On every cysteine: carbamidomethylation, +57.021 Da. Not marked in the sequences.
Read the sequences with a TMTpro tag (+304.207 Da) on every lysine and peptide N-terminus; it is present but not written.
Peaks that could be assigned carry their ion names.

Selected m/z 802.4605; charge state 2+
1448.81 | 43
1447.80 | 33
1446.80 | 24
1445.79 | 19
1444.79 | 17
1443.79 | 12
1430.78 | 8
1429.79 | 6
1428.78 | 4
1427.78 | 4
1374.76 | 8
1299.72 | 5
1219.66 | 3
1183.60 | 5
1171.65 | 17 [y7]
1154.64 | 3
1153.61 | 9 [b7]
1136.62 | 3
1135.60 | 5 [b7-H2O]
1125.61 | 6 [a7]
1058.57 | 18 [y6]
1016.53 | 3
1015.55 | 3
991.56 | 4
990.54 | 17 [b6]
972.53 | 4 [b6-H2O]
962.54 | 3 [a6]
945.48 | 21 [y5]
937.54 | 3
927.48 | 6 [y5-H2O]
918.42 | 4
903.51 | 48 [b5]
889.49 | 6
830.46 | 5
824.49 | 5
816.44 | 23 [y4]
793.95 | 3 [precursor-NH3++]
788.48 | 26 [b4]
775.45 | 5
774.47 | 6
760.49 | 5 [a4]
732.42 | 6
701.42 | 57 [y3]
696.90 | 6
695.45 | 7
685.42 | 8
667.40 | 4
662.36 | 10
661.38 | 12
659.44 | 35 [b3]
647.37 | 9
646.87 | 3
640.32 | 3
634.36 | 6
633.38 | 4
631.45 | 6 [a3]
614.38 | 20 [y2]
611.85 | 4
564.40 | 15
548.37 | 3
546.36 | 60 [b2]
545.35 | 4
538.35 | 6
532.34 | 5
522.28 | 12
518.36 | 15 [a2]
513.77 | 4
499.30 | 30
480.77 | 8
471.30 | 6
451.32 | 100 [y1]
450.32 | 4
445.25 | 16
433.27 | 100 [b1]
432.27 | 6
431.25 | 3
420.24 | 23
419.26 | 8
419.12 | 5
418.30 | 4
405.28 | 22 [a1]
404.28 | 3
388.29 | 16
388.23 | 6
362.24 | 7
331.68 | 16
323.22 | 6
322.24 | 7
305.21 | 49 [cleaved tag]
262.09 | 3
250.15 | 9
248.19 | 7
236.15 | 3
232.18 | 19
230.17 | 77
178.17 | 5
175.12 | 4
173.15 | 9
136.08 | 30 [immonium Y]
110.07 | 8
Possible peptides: {"QLLEDSYK": "99%"}
Elemental formula: C60[13C]14H120N12[15N]4O22; Error: -3.1 ppm; Backbone bonds with an ion: 7 of 7; Precursor neutral mass: 1602.906 Da; Stretches of unproven order: none

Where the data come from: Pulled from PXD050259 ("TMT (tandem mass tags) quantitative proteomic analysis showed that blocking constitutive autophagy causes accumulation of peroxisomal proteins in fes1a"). The sample material stems from Arabidopsis thaliana. Sample conditions: material: seedlings; medium: MS solid medium. Digestion was done with trypsin. Note that the data were acquired on Q Exactive HF with HCD fragmentation.